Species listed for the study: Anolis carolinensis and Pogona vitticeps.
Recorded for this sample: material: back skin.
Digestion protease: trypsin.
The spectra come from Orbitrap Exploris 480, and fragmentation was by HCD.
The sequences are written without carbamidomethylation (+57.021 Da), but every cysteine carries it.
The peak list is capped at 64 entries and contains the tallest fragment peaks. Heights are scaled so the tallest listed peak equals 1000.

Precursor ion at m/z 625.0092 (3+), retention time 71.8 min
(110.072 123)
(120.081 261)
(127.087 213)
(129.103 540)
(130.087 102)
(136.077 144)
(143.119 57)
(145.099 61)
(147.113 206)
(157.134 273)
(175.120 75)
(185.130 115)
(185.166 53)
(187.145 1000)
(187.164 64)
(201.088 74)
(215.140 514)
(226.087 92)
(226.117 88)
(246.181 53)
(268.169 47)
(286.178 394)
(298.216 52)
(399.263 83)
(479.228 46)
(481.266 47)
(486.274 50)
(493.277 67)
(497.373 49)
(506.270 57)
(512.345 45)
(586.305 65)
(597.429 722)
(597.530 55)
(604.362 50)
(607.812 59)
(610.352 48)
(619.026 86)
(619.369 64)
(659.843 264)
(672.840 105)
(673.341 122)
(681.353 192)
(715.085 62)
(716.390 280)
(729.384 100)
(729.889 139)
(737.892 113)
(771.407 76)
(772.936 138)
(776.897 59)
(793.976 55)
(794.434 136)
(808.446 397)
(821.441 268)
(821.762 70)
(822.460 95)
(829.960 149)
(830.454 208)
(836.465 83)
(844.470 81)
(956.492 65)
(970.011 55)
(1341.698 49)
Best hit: not identified